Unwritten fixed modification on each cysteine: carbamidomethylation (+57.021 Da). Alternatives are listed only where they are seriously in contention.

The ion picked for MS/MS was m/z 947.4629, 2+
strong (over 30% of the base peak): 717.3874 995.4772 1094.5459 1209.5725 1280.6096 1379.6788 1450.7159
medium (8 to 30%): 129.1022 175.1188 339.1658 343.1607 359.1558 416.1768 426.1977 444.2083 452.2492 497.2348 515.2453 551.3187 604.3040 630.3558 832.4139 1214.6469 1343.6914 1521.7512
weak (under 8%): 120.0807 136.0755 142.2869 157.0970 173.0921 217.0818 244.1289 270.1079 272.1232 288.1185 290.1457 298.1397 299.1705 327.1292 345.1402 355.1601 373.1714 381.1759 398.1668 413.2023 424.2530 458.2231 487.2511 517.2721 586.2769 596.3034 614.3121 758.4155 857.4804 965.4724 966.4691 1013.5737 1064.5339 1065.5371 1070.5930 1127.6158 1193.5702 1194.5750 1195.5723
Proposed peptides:
#1 GVDTAAVADVYDISNIDR, probability 0.99
Modifications: none; Error: -0.2 ppm; Explained intensity: 74%; Backbone bonds with an ion: 15 of 17; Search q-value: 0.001; Protein match: Creatine kinase S-type, mitochondrial (CKMT2, P17540); Termini: one end was not made by the enzyme; Order not shown by the fragments: G1-V2, N15-I16
Annotation: 129.1022 [a2] | 136.0755 [imm. Y] | 157.0970 [b2] | 173.0921 [int TA] | 175.1188 [y1] | 217.0818 [int DT] | 244.1289 [a3] | 270.1079 [int DTA-18] | 272.1232 [b3] | 288.1185 [int DTA] | 290.1457 [y2] | 343.1607 [int NID] | 355.1601 [b4-18] | 359.1558 [int DTAA] | 373.1714 [b4] | 426.1977 [b5-18] | 444.2083 [b5] | 487.2511 [a6] | 497.2348 [b6-18] | 515.2453 [b6] | 517.2721 [y4] | 596.3034 [b7-18] | 604.3040 [y5] | 614.3121 [b7] | 717.3874 [y6] | 832.4139 [y7] | 995.4772 [y8] | 1094.5459 [y9] | 1209.5725 [y10] | 1280.6096 [y11] | 1379.6788 [y12] | 1450.7159 [y13] | 1521.7512 [y14]

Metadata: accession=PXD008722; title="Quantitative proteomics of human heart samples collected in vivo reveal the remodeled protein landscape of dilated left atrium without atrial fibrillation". Sample: Homo sapiens. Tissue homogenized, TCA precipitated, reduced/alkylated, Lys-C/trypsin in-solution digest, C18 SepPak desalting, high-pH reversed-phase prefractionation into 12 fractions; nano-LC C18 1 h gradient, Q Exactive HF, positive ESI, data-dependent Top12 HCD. The sample: material: right atrium biopsy; clinical group: mitral valve regurgitation; fraction: 4. The protease used was trypsin. Tandem mass spectra were obtained by HCD.